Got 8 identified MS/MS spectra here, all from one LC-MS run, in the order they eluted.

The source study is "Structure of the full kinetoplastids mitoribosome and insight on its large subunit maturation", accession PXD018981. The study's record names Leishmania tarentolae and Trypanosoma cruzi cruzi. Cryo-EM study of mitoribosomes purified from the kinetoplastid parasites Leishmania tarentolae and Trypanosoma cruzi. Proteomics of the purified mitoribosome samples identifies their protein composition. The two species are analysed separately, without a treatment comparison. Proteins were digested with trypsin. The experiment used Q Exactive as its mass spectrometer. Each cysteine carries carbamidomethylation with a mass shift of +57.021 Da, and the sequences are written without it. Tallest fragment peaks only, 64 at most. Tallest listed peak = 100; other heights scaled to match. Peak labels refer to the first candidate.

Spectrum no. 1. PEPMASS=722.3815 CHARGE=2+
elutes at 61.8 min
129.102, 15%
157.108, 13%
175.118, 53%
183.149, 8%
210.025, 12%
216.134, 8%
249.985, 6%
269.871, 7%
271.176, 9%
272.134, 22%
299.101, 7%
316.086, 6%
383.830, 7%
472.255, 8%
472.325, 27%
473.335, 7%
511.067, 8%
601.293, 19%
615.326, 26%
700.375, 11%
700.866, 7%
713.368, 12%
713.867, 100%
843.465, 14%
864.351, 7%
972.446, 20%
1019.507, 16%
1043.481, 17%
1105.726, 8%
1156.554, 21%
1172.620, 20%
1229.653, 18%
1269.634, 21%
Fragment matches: 157.108 = y1-18, 175.118 = y1, 271.176 = y2-17, 272.134 = b2, 472.255 = b4, 472.325 = y4, 601.293 = b5, 713.368 = p-18(2+), 713.867 = p-17(2+), 843.465 = y7, 972.446 = b8, 1043.481 = b9, 1156.554 = b10, 1172.620 = y10, 1269.634 = b11
Suggested sequence: RDTVEQNEALLR (secure, 99%)
Error: +0.5 ppm; Bond coverage: 7 of 11; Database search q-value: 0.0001

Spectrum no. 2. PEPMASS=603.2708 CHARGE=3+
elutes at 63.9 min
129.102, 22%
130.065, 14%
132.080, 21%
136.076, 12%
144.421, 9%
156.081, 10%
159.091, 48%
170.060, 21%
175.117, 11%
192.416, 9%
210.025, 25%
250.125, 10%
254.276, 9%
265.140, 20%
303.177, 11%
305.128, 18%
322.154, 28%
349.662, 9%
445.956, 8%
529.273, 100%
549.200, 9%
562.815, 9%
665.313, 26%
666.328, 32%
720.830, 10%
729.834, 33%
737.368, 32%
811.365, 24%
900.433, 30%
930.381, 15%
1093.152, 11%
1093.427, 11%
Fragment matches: 136.076 = Y immonium, 159.091 = W immonium, 175.117 = y1, 265.140 = y5(2+), 303.177 = y3, 322.154 = a2, 529.273 = y5, 665.313 = y12(2+), 666.328 = y6, 720.830 = y13-18(2+), 729.834 = y13(2+), 737.368 = y7, 811.365 = y14(2+), 900.433 = y8
Suggested sequence: WYEDEGKYAHPEAGR (secure, 99%)
Error: -3.1 ppm; Bond coverage: 9 of 14; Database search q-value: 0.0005

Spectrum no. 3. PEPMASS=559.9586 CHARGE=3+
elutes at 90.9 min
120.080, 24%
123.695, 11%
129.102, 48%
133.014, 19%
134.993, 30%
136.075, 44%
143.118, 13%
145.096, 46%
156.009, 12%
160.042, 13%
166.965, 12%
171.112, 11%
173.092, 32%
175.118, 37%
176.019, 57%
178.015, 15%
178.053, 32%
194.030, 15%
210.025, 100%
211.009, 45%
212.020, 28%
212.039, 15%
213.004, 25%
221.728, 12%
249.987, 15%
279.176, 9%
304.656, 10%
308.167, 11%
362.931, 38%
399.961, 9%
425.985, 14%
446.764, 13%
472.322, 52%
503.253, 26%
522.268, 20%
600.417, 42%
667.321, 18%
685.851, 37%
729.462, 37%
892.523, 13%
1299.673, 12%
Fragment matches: 120.080 = F immonium, 136.075 = Y immonium, 143.118 = a2, 171.112 = b2, 175.118 = y1, 308.167 = b3, 446.764 = y7(2+), 472.322 = y4, 503.253 = y12(3+), 600.417 = y5, 685.851 = y11(2+), 729.462 = y6, 892.523 = y7
Suggested sequence: LGHSDEFYEKALLR (secure, 99%)
Error: +1.0 ppm; Bond coverage: 7 of 13; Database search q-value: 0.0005

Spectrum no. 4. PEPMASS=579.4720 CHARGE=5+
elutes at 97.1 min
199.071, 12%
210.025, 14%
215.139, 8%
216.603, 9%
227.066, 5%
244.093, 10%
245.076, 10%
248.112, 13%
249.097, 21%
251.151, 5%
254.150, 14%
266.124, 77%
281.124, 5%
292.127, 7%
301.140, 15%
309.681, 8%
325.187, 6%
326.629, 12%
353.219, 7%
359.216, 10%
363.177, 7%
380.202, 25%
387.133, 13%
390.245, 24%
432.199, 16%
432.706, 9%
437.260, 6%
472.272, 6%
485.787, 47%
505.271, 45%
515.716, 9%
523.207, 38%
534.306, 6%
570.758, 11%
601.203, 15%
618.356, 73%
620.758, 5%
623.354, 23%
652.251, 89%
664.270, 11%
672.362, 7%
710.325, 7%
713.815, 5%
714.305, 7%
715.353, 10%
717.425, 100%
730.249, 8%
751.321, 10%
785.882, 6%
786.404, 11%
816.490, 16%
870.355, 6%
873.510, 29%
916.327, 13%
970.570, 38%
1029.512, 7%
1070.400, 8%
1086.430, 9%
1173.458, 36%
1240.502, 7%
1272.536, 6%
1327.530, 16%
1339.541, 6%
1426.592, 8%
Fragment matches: 248.112 = b2-18, 249.097 = b2-17, 254.150 = internal PGV, 266.124 = b2, 309.681 = y5(2+), 326.629 = b5(2+), 353.219 = internal PGVV, 359.216 = y6(2+), 363.177 = b3, 387.133 = internal PCE, 390.245 = y3, 437.260 = y8(2+), 485.787 = y9(2+), 505.271 = y4, 523.207 = b4, 618.356 = y5, 652.251 = b5, 717.425 = y6, 751.321 = b6, 785.882 = y14(2+), 816.490 = y7, 873.510 = y8, 970.570 = y9
Suggested sequence: HQPCEVSGLWEHCTSDPGVVLDSKR (secure, 99%)
Error: -1.6 ppm; Bond coverage: 13 of 24; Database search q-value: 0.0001

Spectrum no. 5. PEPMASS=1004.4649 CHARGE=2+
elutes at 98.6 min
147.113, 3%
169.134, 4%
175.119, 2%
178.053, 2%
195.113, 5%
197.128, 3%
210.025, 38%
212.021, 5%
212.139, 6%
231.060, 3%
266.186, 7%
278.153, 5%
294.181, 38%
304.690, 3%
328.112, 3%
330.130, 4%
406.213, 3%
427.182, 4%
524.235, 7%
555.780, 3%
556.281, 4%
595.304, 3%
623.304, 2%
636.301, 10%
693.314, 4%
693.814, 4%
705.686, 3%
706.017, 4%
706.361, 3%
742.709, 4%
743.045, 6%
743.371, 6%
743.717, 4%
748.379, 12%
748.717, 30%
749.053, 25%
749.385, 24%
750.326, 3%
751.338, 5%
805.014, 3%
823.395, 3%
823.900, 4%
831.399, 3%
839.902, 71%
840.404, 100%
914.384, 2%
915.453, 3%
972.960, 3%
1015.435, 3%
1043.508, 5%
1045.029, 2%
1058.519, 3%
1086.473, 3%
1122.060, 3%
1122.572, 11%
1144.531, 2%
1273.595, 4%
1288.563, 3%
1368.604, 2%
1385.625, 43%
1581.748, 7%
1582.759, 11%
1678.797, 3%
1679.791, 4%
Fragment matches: 147.113 = y1, 231.060 = b2, 278.153 = y2, 294.181 = internal VPP, 330.130 = b3, 406.213 = y3, 427.182 = b4, 524.235 = b5, 595.304 = a6, 623.304 = b6, 636.301 = y5, 693.314 = y12(2+), 693.814 = y12(2+) 13C, 751.338 = y6, 831.399 = y15-17(2+), 839.902 = y15(2+), 840.404 = y15(2+) 13C, 914.384 = y7, 1015.435 = y8, 1086.473 = y9, 1288.563 = y11, 1368.604 = y12-17, 1385.625 = y12, 1581.748 = y14, 1582.759 = y14 13C, 1678.797 = y15, 1679.791 = y15 13C
Suggested sequence: DDVPPVPTTATYDTEQMK (secure, 99%)
Error: +0.5 ppm; Bond coverage: 14 of 17; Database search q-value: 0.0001

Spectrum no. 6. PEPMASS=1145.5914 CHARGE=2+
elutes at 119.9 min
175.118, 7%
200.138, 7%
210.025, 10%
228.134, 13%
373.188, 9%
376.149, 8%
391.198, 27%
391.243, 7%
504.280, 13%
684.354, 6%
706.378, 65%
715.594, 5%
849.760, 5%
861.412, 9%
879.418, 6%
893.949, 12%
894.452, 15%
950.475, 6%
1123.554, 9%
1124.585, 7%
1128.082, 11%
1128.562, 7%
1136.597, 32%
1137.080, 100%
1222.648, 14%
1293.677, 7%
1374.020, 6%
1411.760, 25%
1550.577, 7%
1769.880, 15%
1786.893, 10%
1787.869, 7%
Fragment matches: 175.118 = y1, 200.138 = a2, 228.134 = b2, 373.188 = b3-18, 376.149 = internal PYD, 391.198 = b3, 504.280 = b4, 706.378 = y12(2+), 861.412 = b7-18, 879.418 = b7, 893.949 = y15(2+), 894.452 = y15(2+) 13C, 1124.585 = y9-18, 1136.597 = p-18(2+), 1137.080 = p-17(2+), 1222.648 = y10-17, 1293.677 = y11-17, 1411.760 = y12, 1769.880 = y15-17, 1786.893 = y15
Suggested sequence: QVYLPYDTAPTPLELERER (probable, 90%)
Error: +1.8 ppm; Bond coverage: 5 of 18; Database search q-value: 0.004

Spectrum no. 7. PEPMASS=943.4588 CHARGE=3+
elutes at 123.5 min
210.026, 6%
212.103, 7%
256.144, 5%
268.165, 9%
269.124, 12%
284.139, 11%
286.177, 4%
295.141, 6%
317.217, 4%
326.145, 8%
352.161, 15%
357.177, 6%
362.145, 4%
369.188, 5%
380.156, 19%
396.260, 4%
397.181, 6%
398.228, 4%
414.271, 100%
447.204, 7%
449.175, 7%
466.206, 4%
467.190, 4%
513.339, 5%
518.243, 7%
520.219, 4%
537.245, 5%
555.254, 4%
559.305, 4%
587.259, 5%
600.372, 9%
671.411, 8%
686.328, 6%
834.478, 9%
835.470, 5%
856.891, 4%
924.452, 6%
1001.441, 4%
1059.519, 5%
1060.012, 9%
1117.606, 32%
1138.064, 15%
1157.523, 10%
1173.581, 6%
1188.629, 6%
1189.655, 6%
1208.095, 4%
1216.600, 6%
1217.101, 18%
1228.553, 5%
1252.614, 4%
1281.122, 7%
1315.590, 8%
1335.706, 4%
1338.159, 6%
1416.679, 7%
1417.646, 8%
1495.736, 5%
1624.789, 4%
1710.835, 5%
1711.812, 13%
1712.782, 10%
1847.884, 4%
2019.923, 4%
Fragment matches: 212.103 = internal PN, 256.144 = internal PW-28, 268.165 = internal PGL, 269.124 = b3, 284.139 = internal PW, 317.217 = y3, 326.145 = b4, 369.188 = a5, 380.156 = b5-17, 396.260 = y4-18, 397.181 = b5, 414.271 = y4, 447.204 = internal PWY, 466.206 = b6-18, 467.190 = b6-17, 513.339 = y5, 518.243 = internal APWY, 537.245 = b7-18, 555.254 = b7, 559.305 = y10(2+), 600.372 = y6, 671.411 = y7, 834.478 = y8, 924.452 = y16(2+), 1059.519 = y19(2+), 1060.012 = y19(2+) 13C, 1117.606 = y10, 1188.629 = y11, 1208.095 = y23-17(2+), 1216.600 = y23(2+), 1217.101 = y23(2+) 13C, 1335.706 = y12, 1495.736 = y13, 1710.835 = y15, 1847.884 = y16
Suggested sequence: GPNGASAGVAAQHSQCFAPWYASVPGLK (secure, 99%)
Error: +1.6 ppm; Bond coverage: 17 of 27; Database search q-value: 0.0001

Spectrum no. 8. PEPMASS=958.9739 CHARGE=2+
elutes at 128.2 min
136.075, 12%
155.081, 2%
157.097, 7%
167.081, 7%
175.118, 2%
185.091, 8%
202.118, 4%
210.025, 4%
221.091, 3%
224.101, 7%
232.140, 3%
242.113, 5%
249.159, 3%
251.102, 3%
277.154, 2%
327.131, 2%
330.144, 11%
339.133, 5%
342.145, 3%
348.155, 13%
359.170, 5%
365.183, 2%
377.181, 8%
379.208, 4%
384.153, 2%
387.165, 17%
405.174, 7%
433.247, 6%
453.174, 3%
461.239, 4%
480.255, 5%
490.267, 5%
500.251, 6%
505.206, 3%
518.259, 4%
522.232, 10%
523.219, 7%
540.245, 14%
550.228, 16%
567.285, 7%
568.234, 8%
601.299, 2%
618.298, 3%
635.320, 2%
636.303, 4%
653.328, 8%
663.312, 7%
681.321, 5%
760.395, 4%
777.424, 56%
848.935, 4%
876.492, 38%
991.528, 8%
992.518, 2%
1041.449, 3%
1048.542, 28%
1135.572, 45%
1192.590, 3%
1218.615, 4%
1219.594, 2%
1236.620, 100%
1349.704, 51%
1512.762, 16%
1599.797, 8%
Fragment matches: 136.075 = Y immonium, 155.081 = internal GP, 157.097 = internal PS-28, 167.081 = internal PS-18, 175.118 = y1, 185.091 = internal PS, 221.091 = b2, 224.101 = internal GPS-18, 232.140 = y2, 242.113 = internal GPS, 249.159 = internal YI-28, 251.102 = internal SY, 277.154 = internal YI, 330.144 = internal PSY-18, 348.155 = internal PSY, 377.181 = a4, 379.208 = y3, 387.165 = b4-18, 405.174 = b4, 461.239 = internal PSYI, 480.255 = y4, 540.245 = a5, 550.228 = b5-18, 567.285 = y5, 568.234 = b5, 653.328 = a6, 663.312 = b6-18, 681.321 = b6, 760.395 = y7-17, 777.424 = y7, 848.935 = y16(2+), 876.492 = y8, 991.528 = y9, 1041.449 = b10, 1048.542 = y10, 1135.572 = y11, 1218.615 = y12-18, 1219.594 = y12-17, 1236.620 = y12, 1349.704 = y13, 1512.762 = y14, 1599.797 = y15
Suggested sequence: YGPSYITSGDVPLSTFGR (secure, 99%)
Error: +0.9 ppm; Bond coverage: 15 of 17; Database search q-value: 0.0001